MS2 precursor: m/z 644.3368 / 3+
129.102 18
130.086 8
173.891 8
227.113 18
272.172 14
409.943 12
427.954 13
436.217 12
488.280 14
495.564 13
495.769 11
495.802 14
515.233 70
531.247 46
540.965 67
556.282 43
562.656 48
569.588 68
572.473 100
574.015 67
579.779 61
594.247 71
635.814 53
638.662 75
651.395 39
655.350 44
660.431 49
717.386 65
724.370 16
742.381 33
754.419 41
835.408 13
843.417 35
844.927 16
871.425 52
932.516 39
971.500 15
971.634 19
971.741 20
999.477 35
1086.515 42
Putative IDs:
#1 SRPTNVSEQSKTQNQVK	confident, 99%
Modifications: none | Molecular formula: C78H135N27O30 | Error: +0.9 ppm | Matched intensity: 37% | Bond coverage: 9 of 16 | Species: Spironucleus salmonicida | Order taken from the database: S1-N5, T12-Q13, N14-Q15, V16-K17
Annotated peaks:
129.102 18 y1-H2O
130.086 8 y1-NH3
173.891 8 ?
227.113 18 b2-NH3
272.172 14 ?
409.943 12 ?
427.954 13 ?
436.217 12 b8++
488.280 14 y4
495.564 13 ?
495.769 11 ?
495.802 14 ?
515.233 70 ?
531.247 46 ?
540.965 67 ?
556.282 43 b5
562.656 48 ?
569.588 68 ?
572.473 100 ?
574.015 67 ?
579.779 61 ?
594.247 71 ?
635.814 53 ?
638.662 75 parent-NH3+++
651.395 39 ?
655.350 44 b6
660.431 49 ?
717.386 65 y6
724.370 16 b7-H2O
742.381 33 b7
754.419 41 ?
835.408 13 ?
843.417 35 b15++
844.927 16 ?
871.425 52 b8
932.516 39 y8
971.500 15 ?
971.634 19 ?
971.741 20 ?
999.477 35 b9
1086.515 42 b10

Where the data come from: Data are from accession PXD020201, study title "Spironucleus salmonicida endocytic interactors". organism=Spironucleus salmonicida. Conditions of this sample: extract: native anti-HA co-immunoprecipitation eluate. Enzyme: trypsin. Mass spectrometer: Orbitrap Fusion Lumos.